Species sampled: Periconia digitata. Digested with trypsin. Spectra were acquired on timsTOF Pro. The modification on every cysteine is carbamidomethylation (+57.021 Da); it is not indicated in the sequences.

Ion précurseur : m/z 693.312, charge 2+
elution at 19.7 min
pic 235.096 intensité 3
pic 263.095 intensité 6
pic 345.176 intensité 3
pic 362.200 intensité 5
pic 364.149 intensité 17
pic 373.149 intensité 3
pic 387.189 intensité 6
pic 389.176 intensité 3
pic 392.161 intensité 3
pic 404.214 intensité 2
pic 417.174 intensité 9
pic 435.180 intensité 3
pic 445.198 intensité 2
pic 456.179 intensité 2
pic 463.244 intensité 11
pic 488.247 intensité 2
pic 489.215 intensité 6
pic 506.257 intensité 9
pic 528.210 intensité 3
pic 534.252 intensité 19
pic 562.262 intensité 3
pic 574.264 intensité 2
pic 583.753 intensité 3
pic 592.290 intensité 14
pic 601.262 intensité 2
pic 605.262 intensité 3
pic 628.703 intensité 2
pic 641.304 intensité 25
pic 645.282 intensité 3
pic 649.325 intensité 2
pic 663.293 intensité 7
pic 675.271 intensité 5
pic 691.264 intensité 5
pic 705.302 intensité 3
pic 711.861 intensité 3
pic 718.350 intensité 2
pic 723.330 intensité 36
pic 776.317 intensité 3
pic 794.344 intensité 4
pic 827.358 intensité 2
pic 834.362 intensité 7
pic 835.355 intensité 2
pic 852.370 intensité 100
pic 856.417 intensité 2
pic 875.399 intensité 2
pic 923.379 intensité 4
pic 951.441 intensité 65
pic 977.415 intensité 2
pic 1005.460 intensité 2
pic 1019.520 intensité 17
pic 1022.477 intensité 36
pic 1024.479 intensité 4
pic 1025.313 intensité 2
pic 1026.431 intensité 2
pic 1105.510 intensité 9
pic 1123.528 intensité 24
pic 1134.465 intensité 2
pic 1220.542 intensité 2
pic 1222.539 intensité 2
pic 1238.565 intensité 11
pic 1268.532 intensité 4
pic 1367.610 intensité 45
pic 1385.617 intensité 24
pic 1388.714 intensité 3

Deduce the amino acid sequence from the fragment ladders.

For the precursor at m/z 693.312 in charge state 2+, the neutral mass is 1384.609 Da.

y series (read from the C-terminus; start 19.018, water plus a proton):
y? 362.200: +343.182 = a stretch of undetermined residues
y? 463.244: +101.044 = T
y? 592.290: +129.046 = E
y? 723.330: +131.040 = M
y? 852.370: +129.040 = E
y? 951.441: +99.071 = V
y? 1022.477: +71.036 = A
y? 1123.528: +101.051 = T
y? 1238.565: +115.037 = D
Spacing between the final y ion and MH+: 147.05 = F

b series (read from the N-terminus; start 1.007, a proton):
b? 364.149: +363.142 = a stretch of undetermined residues
b? 435.180: +71.031 = A
b? 534.252: +99.072 = V
b? 663.293: +129.041 = E
b? 794.344: +131.051 = M
b? 923.379: +129.035 = E

So far the sequence reads FDTAVEMET[343.182 Da], with masses in place of the unread parts.

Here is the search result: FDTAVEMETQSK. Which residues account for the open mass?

- QSK: calculated 343.186, observed 343.182
Its calculated mass is 1384.618 Da, and the precursor gives 1384.609.

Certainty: confident
Ions assigned: 852.370 [y7], 951.441 [y8], 723.330 [y6], 1022.477 [y9], 1385.617 [precursor], 1123.528 [y10], 534.252 [b5], 364.149 [b3], 592.290 [y5], 463.244 [y4], 1238.565 [y11], 1105.510 [y10-H2O], 417.174 [b4-H2O], 506.257 [a5], 663.293 [b6], 834.362 [y7-H2O], 362.200 [y3], 923.379 [b8], 794.344 [b7], 435.180 [b4], 645.282 [b6-H2O], 345.176 [y3-NH3], 776.317 [b7-H2O], 562.262 [y10++], 1220.542 [y11-H2O], 835.355 [y7-NH3], 1134.465 [b10-H2O], 1005.460 [y9-NH3]